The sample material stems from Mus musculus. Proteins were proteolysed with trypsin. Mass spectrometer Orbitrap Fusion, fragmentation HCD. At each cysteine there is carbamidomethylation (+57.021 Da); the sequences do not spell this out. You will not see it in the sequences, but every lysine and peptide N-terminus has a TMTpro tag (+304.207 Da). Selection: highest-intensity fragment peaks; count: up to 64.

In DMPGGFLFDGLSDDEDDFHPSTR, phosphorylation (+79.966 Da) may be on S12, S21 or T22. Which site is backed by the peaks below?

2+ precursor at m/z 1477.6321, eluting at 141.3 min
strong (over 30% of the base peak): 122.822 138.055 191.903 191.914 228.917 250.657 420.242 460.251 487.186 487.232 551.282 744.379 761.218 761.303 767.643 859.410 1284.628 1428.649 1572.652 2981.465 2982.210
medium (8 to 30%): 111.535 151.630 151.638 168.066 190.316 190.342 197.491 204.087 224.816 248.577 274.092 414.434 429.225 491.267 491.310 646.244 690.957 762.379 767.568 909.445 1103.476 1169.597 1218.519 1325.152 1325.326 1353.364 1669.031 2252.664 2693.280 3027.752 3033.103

The answer is S12, corresponding to DMPGGFLFDGLS(ph)DDEDDFHPSTR. It is S12, and not S21, that fits y4 at 460.251, y7 at 859.410 and y9 at 1103.476. The signal assigned to y4 at 460.251, y7 at 859.410 and y9 at 1103.476 is compatible with S12 and not with T22.

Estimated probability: 99%
Explained peaks:
b1: 420.242
y4: 460.251
p-98^2+: 1428.649
y6: 744.379
b2: 551.282
y7: 859.410
y14-98: 1572.652
b9: 1284.628
b6: 909.445
b5: 762.379
y9: 1103.476
b8: 1169.597